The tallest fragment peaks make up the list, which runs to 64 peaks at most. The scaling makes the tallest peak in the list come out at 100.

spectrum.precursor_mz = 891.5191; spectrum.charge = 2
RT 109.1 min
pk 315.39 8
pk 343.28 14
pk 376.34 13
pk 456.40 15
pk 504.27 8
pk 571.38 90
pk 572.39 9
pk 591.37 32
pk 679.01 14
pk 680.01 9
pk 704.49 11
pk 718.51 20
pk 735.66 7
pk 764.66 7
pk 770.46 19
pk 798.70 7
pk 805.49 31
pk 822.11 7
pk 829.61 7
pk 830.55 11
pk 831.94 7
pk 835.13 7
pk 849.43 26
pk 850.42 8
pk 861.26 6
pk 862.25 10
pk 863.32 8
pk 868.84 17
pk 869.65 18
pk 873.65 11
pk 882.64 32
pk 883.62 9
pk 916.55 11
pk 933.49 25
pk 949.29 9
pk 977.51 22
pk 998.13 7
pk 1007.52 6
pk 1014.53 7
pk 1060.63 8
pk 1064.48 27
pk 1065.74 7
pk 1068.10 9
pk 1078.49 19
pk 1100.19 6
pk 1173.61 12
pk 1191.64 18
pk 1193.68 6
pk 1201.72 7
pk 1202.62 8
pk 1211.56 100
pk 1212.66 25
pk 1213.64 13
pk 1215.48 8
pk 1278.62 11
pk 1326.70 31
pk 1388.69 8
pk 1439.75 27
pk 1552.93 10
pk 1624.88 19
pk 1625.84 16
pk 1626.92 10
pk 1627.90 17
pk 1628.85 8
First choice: (tmt)-LLDFMQTLSQK(tmt)
Reliability: near certain, 99%
Molecular formula: C75[13C]8H138N16[15N]2O22S | Monoisotopic mass: 1781.0163 Da | Precursor error: +4.1 ppm | Organism: Mus musculus
Assigned peaks: 1211.56 y8, 571.38 b3, 591.37 y3, 882.64 precursor-18(2+), 1326.70 y9, 805.49 y5, 1064.48 y7, 1439.75 y10, 849.43 b5, 1212.66 y8 13C, 933.49 y6, 977.51 b6, 718.51 b4, 1078.49 b7, 1191.64 b8, 456.40 b2, 343.28 b1, 376.34 y1, 1173.61 b8-18, 1278.62 b9, 916.55 y6-17, 704.49 y4, 572.39 b3 13C, 504.27 y2, 1388.69 b10-18, 850.42 b5 13C, 1060.63 b7-18, 315.39 a1, 1193.68 y8-18

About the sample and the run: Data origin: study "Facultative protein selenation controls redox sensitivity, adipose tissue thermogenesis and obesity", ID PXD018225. Organism: Mus musculus. The digestion used trypsin. Instrument and fragmentation method: LTQ Orbitrap Velos, CID. Low-resolution MS/MS; allow 0.5 m/z on fragment masses.